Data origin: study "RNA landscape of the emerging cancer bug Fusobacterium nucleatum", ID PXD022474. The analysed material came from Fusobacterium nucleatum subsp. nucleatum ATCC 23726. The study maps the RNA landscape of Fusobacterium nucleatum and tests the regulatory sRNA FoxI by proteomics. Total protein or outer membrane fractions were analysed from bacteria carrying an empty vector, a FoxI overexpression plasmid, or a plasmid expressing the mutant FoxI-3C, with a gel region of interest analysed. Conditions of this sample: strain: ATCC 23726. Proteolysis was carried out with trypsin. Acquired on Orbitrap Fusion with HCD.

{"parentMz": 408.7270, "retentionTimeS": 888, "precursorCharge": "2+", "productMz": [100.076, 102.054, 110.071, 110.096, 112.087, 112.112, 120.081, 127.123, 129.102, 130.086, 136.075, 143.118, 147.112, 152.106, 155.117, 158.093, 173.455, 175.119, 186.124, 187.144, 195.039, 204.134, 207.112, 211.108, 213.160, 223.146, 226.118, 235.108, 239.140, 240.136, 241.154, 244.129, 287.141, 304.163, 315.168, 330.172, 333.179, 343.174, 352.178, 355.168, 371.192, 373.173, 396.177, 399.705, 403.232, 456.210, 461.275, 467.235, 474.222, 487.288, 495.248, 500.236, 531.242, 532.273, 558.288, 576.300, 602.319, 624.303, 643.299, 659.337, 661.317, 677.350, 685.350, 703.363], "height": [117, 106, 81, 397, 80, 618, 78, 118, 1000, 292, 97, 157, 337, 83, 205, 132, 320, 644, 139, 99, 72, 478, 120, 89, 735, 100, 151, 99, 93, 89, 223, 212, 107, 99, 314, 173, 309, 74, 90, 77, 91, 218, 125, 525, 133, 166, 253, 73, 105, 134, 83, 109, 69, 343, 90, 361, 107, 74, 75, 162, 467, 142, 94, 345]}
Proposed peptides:
* [Delta:H(2)C(2)]-ITDKEGK: 0.75
Ions assigned:
- imm. E, 102.054
- a1, 112.112
- y1-H2O, 129.102
- y1-NH3, 130.086
- y1, 147.112
- y2-H2O, 186.124
- y2, 204.134
- a2, 213.160
- b2-H2O, 223.146
- b2, 241.154
- y3-H2O, 315.168
- y6-H2O++, 330.172
- y3, 333.179
- internal DKE, 373.173
- y4, 461.275
- internal TDKE, 474.222
- y5-H2O, 558.288
- y5, 576.300
- y6-H2O, 659.337
- y6, 677.350